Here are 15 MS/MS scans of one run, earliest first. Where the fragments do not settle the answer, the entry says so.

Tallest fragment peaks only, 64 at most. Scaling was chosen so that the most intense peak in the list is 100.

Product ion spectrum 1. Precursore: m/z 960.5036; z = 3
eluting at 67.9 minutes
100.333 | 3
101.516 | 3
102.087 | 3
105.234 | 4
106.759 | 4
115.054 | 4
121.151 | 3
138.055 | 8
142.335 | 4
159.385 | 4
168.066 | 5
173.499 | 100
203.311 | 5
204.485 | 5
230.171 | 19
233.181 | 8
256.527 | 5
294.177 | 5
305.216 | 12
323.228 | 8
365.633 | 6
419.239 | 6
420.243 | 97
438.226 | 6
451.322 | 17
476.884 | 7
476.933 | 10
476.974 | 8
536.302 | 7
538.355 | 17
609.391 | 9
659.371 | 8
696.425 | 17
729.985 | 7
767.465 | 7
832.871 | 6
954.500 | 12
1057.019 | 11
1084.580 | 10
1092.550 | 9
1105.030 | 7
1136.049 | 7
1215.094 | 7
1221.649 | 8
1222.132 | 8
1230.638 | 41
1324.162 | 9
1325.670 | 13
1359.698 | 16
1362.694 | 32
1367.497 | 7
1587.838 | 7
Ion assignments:
whole tag 305.216
b1+ 420.243
y1+ 451.322
y2+ 538.355
y3+ 609.391
b4+ 659.371
y4+ 696.425
y5+ 767.465
prec-H2O+++ 954.500
y8+ 1084.580
b15++ 1092.550
b18++ 1215.094
y18-NH3++ 1222.132
y18++ 1230.638
Interpretation: (+304.21)-DPAAETESK(+304.21)EESTEASASK(+304.21)
How sure: good
Alternatives: none
Calculated mass: 2878.4865 Da; Precursor mass error: +0.8 ppm; Residues whose order the peaks leave open: P2-A4, E5-E11, S12-E14

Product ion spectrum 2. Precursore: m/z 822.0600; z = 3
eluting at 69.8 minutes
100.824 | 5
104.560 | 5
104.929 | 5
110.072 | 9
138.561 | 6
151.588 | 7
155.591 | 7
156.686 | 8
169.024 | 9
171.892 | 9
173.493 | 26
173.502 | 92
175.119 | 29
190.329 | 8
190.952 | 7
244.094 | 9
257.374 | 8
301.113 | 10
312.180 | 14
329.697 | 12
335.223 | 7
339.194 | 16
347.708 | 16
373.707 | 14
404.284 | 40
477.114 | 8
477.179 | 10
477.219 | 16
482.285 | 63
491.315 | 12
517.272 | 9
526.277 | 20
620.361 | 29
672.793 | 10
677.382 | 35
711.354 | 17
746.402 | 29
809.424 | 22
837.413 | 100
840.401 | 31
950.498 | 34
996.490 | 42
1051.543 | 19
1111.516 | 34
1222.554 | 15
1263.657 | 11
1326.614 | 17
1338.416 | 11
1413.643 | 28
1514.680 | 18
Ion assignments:
immonium H 110.072
y1+ 175.119
internal QD 244.094
internal QDG 301.113
y2+ 312.180
b1+ 404.284
y4+ 482.285
b2+ 491.315
b3+ 620.361
b4+ 677.382
y6+ 711.354
b5+ 837.413
y7+ 840.401
b6+ 950.498
y9+ 996.490
b7+ 1051.543
y10+ 1111.516
y11-NH3+ 1222.554
y12+ 1326.614
y13+ 1413.643
y14+ 1514.680
Interpretation: (+304.21)-VSEGC(+57.02)LTSSQDGVENDGLHR
How sure: firm
Alternatives: none
Calculated mass: 2463.1621 Da; Precursor mass error: -1.6 ppm; Residues whose order the peaks leave open: S9-Q10, G12-V13, N15-D16, G17-L18

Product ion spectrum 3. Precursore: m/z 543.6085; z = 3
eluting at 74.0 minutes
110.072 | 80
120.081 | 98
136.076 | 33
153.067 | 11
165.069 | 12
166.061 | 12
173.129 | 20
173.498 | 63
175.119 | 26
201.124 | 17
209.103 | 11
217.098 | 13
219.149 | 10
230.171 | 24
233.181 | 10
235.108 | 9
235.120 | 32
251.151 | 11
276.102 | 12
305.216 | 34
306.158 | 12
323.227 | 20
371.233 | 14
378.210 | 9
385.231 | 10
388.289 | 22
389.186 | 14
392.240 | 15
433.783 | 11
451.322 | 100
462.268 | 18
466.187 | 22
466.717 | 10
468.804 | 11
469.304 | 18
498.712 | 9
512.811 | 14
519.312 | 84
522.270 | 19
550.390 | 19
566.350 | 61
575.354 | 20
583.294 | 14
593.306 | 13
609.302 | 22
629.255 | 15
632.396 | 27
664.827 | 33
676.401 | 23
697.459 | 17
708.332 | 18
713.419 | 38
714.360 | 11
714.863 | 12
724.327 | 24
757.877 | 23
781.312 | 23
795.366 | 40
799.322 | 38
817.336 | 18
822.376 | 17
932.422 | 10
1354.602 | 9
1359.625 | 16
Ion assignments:
y1+ 175.119
whole tag 305.216
y4+ 462.268
b2+ 522.270
y5+ 575.354
b3+ 593.306
y6+ 676.401
b4+ 708.332
b5+ 822.376
Interpretation: (+304.21)-GC(+57.02)ADNMTLTVSR
How sure: good
Alternatives: none
Calculated mass: 1627.7983 Da; Precursor mass error: +3.3 ppm; Residues whose order the peaks leave open: G1-C2, T9-S11

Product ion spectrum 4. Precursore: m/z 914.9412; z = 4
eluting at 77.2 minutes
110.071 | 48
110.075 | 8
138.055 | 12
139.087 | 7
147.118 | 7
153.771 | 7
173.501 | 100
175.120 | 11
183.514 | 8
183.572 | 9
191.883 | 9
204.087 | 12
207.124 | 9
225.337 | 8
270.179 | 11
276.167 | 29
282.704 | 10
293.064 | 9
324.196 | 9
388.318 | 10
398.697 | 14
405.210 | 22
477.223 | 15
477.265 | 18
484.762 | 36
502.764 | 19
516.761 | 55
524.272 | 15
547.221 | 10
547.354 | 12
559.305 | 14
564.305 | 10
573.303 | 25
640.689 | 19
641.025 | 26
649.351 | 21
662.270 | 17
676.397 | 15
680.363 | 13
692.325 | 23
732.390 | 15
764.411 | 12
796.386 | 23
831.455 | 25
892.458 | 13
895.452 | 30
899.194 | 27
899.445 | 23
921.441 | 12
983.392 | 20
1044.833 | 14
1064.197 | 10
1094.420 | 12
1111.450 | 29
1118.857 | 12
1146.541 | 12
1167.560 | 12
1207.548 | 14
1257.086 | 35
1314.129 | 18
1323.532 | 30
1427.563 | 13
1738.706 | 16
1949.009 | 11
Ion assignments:
immonium H 110.071
y1+ 175.120
y2+ 276.167
y3+ 405.210
b6++ 516.761
y9-H2O++ 547.221
b7++ 573.303
b11+++ 640.689
b11+++ 13C 641.025
b3+ 649.351
y11++ 662.270
internal NK(+304.21)E 676.397
y6+ 692.325
b4-CH4SO+ 732.390
b4+ 796.386
b5-CH4SO+ 831.455
b5+ 895.452
y21+++ 921.441
y8+ 983.392
y9-NH3+ 1094.420
y9+ 1111.450
y11+ 1323.532
Interpretation: (+304.21)-SQEM(+15.99)VHLVNK(+304.21)EPSETPDQC(+57.02)MTADETR
How sure: firm
Alternatives: none
Calculated mass: 3655.7413 Da; Precursor mass error: -1.5 ppm; Residues whose order the peaks leave open: S1-E3, V8-E11, P12-T15, P16-D17, C19-M20, T21-D23

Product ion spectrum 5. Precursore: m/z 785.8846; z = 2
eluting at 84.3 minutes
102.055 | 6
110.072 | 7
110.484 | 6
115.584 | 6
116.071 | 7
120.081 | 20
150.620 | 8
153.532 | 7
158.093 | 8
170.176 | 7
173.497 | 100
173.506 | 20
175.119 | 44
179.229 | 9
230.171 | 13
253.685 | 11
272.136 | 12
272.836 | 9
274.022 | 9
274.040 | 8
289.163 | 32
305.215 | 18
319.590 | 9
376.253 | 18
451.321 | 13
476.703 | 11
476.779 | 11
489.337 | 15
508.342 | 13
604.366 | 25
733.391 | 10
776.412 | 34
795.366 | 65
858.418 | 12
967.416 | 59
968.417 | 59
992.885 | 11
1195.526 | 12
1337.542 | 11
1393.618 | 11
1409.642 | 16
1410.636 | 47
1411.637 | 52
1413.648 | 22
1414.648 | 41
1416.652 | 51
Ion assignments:
immonium E 102.055
immonium F 120.081
y1-NH3+ 158.093
y1+ 175.119
y2-NH3+ 272.136
y2+ 289.163
whole tag 305.215
b1+ 376.253
b2+ 489.337
b3+ 604.366
b5+ 776.412
y6+ 795.366
y8+ 967.416
y8+ 13C 968.417
y10+ 1195.526
Interpretation: (+304.21)-ALDGDFTEENR
How sure: firm
Alternatives: none
Calculated mass: 1569.7596 Da; Precursor mass error: -3.1 ppm; Residues whose order the peaks leave open: G4-D5, F6-E9

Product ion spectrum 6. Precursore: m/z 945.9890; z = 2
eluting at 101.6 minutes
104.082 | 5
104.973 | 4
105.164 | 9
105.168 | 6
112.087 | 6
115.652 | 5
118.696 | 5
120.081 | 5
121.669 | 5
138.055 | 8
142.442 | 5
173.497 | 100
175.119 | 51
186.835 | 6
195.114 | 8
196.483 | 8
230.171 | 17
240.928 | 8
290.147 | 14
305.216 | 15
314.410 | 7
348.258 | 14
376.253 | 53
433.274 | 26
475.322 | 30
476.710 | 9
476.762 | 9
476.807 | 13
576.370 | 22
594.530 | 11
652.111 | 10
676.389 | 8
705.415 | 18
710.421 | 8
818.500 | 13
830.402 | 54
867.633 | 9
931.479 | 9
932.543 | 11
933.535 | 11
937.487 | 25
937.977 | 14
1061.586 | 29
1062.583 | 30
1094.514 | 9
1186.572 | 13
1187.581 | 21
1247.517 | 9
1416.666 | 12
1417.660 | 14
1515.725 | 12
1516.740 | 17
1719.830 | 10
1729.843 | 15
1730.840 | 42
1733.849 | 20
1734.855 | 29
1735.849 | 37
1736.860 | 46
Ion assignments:
immonium R-NH3 112.087
y1+ 175.119
y2+ 290.147
whole tag 305.216
a1+ 348.258
b1+ 376.253
b2+ 475.322
b3+ 576.370
b4+ 705.415
b5+ 818.500
y7+ 830.402
b6+ 932.543
prec-NH3++ 937.487
b7+ 1061.586
b7+ 13C 1062.583
y10+ 1186.572
y12+ 1416.666
y12+ 13C 1417.660
y13+ 1515.725
y13+ 13C 1516.740
Interpretation: (+304.21)-AVTELNEPLSNEDR
How sure: firm
Alternatives: none
Calculated mass: 1889.9655 Da; Precursor mass error: -1.1 ppm; Residues whose order the peaks leave open: P8-E12

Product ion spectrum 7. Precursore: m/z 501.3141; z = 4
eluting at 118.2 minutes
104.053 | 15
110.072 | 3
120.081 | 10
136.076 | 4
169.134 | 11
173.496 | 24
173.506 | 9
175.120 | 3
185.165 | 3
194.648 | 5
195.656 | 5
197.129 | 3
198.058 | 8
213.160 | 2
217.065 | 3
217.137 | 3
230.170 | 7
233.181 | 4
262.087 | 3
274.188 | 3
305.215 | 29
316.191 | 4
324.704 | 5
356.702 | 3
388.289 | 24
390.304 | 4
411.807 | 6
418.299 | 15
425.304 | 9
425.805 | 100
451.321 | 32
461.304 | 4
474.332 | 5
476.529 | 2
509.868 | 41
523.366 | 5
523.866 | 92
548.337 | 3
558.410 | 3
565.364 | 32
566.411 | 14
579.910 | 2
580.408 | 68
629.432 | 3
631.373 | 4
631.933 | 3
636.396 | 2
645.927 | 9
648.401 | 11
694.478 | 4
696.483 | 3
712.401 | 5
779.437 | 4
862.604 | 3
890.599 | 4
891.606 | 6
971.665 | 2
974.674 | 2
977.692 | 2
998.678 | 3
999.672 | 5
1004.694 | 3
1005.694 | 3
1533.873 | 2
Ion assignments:
immonium M 104.053
internal PV-CO 169.134
internal VL-CO 185.165
internal PV 197.129
internal VL 213.160
internal M(+15.99)N 262.087
whole tag 305.215
y3-CH4SO++ 324.704
y3++ 356.702
a1+ 390.304
b1+ 418.299
b2++ 425.805
y1+ 451.321
b3++ 474.332
b4++ 523.866
y2-NH3+ 548.337
y2+ 565.364
b5++ 580.408
internal K(+304.21)PV 629.432
b6++ 645.927
y3-CH4SO+ 648.401
y3+ 712.401
y4-CH4SO+ 779.437
Interpretation: (+304.21)-IK(+304.21)PVLMM(+15.99)NK(+304.21)
How sure: firm
Alternatives: none
Calculated mass: 2001.2300 Da; Precursor mass error: -1.4 ppm; Residues whose order the peaks leave open: none

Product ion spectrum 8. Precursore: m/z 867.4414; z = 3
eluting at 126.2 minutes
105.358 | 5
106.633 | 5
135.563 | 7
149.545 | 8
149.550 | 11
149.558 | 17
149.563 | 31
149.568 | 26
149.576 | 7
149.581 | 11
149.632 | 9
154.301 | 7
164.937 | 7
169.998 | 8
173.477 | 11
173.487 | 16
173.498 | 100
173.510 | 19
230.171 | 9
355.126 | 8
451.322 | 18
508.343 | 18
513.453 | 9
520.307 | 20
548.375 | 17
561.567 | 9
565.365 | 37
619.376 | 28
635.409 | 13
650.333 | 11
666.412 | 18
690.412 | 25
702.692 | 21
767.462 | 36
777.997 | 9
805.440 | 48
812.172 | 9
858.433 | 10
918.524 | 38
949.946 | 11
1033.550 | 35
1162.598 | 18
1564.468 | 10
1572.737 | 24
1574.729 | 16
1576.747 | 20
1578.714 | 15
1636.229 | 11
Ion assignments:
y1+ 451.322
y2+ 508.343
b3+ 520.307
y3+ 565.365
b4+ 619.376
y4+ 666.412
b5+ 690.412
y5+ 767.462
b6+ 805.440
b7+ 918.524
b8+ 1033.550
b9+ 1162.598
Interpretation: (+304.21)-GGTVADLDEQDEEAVTTGGK(+304.21)
How sure: firm
Alternatives: none
Calculated mass: 2599.3110 Da; Precursor mass error: -3.3 ppm; Residues whose order the peaks leave open: G1-T3, Q10-V15

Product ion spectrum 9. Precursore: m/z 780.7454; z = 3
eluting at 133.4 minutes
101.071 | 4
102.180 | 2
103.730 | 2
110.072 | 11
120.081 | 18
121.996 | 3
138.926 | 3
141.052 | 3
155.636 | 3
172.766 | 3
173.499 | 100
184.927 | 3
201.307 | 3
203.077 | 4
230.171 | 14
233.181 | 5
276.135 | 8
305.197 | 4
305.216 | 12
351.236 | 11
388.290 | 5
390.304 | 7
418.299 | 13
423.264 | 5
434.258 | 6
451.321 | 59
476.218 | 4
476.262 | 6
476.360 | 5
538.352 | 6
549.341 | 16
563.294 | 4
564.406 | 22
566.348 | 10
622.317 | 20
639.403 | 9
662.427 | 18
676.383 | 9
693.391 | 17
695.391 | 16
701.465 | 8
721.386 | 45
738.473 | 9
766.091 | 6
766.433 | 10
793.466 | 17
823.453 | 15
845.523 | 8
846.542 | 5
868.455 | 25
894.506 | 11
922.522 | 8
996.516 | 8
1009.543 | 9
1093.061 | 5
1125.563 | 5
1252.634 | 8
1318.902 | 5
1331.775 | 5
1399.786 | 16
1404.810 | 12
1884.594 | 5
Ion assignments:
immonium Q 101.071
immonium H 110.072
whole tag 305.216
y3++ 351.236
a1+ 390.304
b1+ 418.299
y5++ 423.264
y1+ 451.321
b2+ 549.341
y2+ 564.406
b3+ 662.427
y3+ 701.465
b4+ 793.466
y5+ 845.523
b6+ 1009.543
b8+ 1252.634
Interpretation: (+304.21)-IMIMTDQDQDGSHIK(+304.21)
How sure: firm
Alternatives: none
Calculated mass: 2339.2110 Da; Precursor mass error: +1.4 ppm; Residues whose order the peaks leave open: T5-D6, Q7-D8, Q9-D10, G11-S12
Probable second peptide in the scan: (+304.21)-EELFVTSK(+304.21) (2+), giving y2+ 538.352, y3+ 639.403, b3+ 676.383, y4+ 738.473, b4+ 823.453, b5+ 922.522

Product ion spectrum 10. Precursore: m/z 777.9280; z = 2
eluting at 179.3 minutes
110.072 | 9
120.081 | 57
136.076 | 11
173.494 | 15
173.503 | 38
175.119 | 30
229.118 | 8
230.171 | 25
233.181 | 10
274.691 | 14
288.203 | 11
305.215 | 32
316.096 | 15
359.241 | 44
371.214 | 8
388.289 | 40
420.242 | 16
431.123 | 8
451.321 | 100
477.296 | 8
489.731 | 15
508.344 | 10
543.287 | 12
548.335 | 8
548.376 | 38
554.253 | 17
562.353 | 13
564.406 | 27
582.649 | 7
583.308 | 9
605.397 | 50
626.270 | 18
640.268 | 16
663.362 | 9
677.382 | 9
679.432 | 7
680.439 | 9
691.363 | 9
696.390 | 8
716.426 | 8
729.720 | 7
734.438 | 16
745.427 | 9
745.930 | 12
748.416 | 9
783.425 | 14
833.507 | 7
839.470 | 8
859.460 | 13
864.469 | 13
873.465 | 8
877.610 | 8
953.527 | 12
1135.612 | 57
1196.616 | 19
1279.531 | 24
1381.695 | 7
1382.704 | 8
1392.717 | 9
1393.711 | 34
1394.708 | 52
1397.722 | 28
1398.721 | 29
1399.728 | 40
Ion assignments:
immonium Y 136.076
y1+ 175.119
y2+ 288.203
whole tag 305.215
y3+ 359.241
b1+ 420.242
b2+ 583.308
b3+ 696.390
b4+ 783.425
y8+ 859.460
b6+ 953.527
y10+ 1135.612
b8+ 1196.616
Interpretation: (+304.21)-DYLSVAQDALR
How sure: firm
Alternatives: none
Calculated mass: 1553.8374 Da; Precursor mass error: +2.6 ppm; Residues whose order the peaks leave open: V5-A6, Q7-D8

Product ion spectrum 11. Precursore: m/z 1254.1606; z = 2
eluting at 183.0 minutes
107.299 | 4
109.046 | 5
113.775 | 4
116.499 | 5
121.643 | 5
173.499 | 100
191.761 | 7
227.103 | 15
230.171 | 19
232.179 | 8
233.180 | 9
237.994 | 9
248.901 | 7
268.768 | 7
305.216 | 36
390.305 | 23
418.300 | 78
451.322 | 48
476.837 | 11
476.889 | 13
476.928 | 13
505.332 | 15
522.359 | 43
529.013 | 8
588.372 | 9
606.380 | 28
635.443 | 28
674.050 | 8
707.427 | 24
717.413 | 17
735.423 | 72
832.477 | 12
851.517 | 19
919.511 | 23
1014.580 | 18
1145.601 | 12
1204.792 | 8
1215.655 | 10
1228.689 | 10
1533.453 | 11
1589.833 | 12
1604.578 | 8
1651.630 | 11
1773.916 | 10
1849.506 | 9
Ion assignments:
internal EP 227.103
whole tag 305.216
a1+ 390.305
b1+ 418.300
y1+ 451.322
b2+ 505.332
y2+ 522.359
b3-H2O+ 588.372
b3+ 606.380
y3+ 635.443
a4+ 707.427
b4-H2O+ 717.413
b4+ 735.423
b5+ 832.477
y5+ 851.517
b6+ 919.511
y6+ 1014.580
b8+ 1145.601
y8+ 1215.655
Interpretation: (+304.21)-LSTEPSPEFSNYSEIAK(+304.21)
How sure: firm
Alternatives: none
Calculated mass: 2506.3088 Da; Precursor mass error: -0.9 ppm; Residues whose order the peaks leave open: P7-E8, S10-N11, S13-E14

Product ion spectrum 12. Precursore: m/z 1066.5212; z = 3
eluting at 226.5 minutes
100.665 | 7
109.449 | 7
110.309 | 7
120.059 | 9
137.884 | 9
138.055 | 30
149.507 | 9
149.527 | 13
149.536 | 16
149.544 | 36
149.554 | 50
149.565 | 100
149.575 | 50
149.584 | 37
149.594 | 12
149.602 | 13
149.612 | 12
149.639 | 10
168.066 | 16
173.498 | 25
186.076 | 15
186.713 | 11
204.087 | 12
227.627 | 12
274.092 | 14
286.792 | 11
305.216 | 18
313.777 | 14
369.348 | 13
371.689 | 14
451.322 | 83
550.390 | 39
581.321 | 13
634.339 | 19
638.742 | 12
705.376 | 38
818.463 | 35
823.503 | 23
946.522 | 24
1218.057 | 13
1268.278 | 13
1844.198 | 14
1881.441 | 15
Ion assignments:
whole tag 305.216
y1+ 451.322
y2+ 550.390
b3+ 634.339
b4+ 705.376
b5+ 818.463
y4+ 823.503
b6+ 946.522
Interpretation: (+304.21)-AEEALQNQDFTDYSVDDEC(+57.02)LVK(+304.21)
How sure: good
Alternatives: none
Calculated mass: 3196.5367 Da; Precursor mass error: +1.6 ppm; Residues whose order the peaks leave open: A1-E3, N7-E18, C19-L20

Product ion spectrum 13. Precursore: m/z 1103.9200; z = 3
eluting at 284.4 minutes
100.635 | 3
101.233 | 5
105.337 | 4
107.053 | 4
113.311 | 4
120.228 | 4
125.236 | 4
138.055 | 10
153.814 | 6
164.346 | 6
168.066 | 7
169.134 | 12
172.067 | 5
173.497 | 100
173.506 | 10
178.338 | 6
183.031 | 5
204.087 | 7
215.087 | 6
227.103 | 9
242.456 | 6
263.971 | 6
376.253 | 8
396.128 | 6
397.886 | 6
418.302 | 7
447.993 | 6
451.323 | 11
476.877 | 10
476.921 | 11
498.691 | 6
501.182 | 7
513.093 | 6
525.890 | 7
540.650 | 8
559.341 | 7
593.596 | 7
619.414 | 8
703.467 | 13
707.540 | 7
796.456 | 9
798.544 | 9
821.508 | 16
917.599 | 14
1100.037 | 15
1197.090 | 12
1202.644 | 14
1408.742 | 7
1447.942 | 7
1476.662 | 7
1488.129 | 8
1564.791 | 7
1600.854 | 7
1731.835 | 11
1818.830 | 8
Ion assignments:
b1+ 376.253
b4+ 703.467
b5-H2O+ 798.544
b6+ 917.599
y20++ 1100.037
y22++ 1197.090
y11+ 1202.644
y16+ 1731.835
Interpretation: (+304.21)-ALLTITPPPPC(+57.02)LPEESSPSQETLSTALR
How sure: tentative
Alternatives: none

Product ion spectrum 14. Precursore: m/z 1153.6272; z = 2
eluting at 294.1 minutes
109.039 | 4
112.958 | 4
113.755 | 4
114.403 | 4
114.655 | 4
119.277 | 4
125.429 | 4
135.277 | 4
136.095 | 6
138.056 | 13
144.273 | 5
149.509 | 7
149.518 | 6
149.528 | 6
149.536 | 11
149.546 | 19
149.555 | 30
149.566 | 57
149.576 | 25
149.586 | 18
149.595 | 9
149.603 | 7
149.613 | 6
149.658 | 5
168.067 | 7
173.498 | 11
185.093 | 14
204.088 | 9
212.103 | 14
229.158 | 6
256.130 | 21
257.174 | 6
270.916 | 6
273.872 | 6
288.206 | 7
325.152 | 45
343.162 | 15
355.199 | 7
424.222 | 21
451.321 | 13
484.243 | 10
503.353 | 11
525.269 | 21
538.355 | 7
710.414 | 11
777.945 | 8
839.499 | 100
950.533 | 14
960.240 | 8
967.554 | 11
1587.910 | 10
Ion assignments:
b2+ 185.093
b3+ 256.130
b4-H2O+ 325.152
b4+ 343.162
internal PGSL 355.199
b5-H2O+ 424.222
y1+ 451.321
internal PGSLE 484.243
b6-H2O+ 525.269
y2+ 538.355
y5+ 839.499
y6-NH3+ 950.533
y6+ 967.554
Interpretation: (+42.01)-AAASVTSPGSLELLQPGFSK(+304.21)
How sure: good
Alternatives: none
Calculated mass: 2305.2490 Da; Precursor mass error: -4.0 ppm; Residues whose order the peaks leave open: A1-A2, V5-L14, P16-F18

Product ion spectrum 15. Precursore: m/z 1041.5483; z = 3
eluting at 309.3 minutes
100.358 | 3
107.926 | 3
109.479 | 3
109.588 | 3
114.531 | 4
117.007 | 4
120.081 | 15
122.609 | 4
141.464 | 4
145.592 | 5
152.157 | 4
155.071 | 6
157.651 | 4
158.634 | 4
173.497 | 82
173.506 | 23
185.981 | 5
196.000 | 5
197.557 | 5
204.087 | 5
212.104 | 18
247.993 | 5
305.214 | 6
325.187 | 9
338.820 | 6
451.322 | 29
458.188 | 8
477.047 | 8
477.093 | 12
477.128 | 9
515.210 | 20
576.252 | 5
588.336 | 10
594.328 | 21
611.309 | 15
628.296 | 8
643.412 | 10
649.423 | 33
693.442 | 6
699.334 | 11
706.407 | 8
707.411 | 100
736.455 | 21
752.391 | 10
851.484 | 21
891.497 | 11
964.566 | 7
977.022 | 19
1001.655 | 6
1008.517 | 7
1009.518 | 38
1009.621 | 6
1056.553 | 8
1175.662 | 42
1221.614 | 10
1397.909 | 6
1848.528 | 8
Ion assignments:
immonium F 120.081
internal PN 212.104
whole tag 305.214
internal PNI 325.187
y1+ 451.322
internal PSSGE 458.188
internal PSSGEG 515.210
y8++ 588.336
b3+ 594.328
b4-CH4SO+ 643.412
y3+ 649.423
b4+ 707.411
y4+ 736.455
y5+ 851.484
b6+ 891.497
y6+ 964.566
y8+ 1175.662
b10+ 1221.614
Interpretation: (+304.21)-AM(+15.99)ALPSSGEGLAFFTFPNIDSPTK(+304.21)
How sure: good
Alternatives: none
Calculated mass: 3121.6291 Da; Precursor mass error: -1.9 ppm; Residues whose order the peaks leave open: A1-A3, P5-S6, S7-G10, L11-F16, P17-N18, P22-T23

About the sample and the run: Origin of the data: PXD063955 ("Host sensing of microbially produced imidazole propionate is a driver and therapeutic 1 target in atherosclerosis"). The sample originates from Mus musculus. Digested with trypsin. Acquired on Orbitrap Fusion with HCD.